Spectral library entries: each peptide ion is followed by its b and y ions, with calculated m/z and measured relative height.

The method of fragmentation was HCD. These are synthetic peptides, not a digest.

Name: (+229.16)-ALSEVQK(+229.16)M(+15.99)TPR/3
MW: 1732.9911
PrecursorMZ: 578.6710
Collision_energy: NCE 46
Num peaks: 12
175.1190 80 y1
272.1717 86 y2
301.2073 62 b1
373.2194 16 y3
414.2914 37 b2
501.3234 32 b3
607.8791 24 b7++
630.3660 100 b4
717.4028 4 y10++
729.4344 45 b5
857.4930 30 b6
1361.7863 5 b8

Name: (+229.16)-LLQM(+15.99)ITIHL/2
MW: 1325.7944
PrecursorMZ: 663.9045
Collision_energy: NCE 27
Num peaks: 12
269.1608 100 y2
343.2543 4 b1
382.2449 13 y3
456.3383 3 b2
483.2926 7 y4
598.3572 88 b8++
731.4323 4 b4
844.5164 7 b5
871.4706 2 y7
945.5640 21 b6
984.5547 2 y8
1058.6481 52 b7

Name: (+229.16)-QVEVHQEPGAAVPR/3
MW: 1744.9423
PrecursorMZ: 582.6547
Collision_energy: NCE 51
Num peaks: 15
175.1190 14 y1
272.1717 21 y2
358.2288 61 b1
371.2401 2 y3
411.7372 2 b5++
442.2773 4 y4
457.2972 40 b2
475.7665 1 b6++
513.3143 3 y5
570.3358 10 y6
586.3398 100 b3
667.3886 19 y7
685.4082 23 b4
796.4312 1 y8
822.4671 1 b5

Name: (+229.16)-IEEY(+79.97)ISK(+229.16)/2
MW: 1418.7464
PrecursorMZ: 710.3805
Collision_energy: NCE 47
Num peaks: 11
343.2543 100 b1
376.2757 76 y1
463.3078 83 y2
472.2969 83 b2
576.3918 21 y3
601.3395 81 b3
819.4215 5 y4
844.3691 27 b4
948.4641 2 y5
957.4532 4 b5
1044.4852 2 b6